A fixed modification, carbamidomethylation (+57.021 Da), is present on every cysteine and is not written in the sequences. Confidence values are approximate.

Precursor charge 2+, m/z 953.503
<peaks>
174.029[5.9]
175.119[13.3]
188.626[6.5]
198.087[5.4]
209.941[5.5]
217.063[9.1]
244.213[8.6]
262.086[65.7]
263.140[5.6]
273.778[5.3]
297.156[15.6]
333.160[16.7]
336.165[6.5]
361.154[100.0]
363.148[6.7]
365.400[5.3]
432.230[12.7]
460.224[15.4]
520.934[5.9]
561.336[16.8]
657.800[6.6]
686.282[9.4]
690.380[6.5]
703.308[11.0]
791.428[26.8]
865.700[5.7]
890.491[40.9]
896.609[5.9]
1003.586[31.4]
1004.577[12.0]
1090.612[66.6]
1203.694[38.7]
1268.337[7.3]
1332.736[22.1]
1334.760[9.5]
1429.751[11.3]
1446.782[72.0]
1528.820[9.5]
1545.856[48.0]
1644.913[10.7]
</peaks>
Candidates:
1. M[Oxidation]NVVNELSIVTESVLSR (99%)
Modifications: oxidation on M1 | Elemental formula: C80H140N22O29S | Share of listed intensity explained: 85% | Bonds covered: 12 of 16 | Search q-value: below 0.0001 | Measured neutral mass: 1904.991 Da | Stretches of unproven order: M1-N2, S13-S16
Matched peaks: y1 at 175.119; y5 at 561.336; y6 at 690.380; y7 at 791.428; y8 at 890.491; y9 at 1003.586; y10 at 1090.612; y11 at 1203.694; y12 at 1332.736; y13 at 1446.782; y14 at 1545.856; y15 at 1644.913; b2 at 262.086; b3 at 361.154; b4 at 460.224; b6 at 703.308; y13-NH3 at 1429.751; y14-NH3 at 1528.820; b2-CH4SO at 198.087; b3-CH4SO at 297.156; b6-NH3 at 686.282; a3 at 333.160; a4 at 432.230

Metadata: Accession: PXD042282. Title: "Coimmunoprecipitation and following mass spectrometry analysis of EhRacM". The sample originates from Entamoeba histolytica HM-1:IMSS. Conditions of this sample: strain: HM-1:IMSS; material: trophozoites; genotype: HA-EhRacM overexpression; treatment: DSP crosslinking; medium: BIS medium; extract: anti-HA co-immunoprecipitation eluate. The peptides come from proteins digested with trypsin. For these measurements the instrument was Orbitrap Fusion Lumos.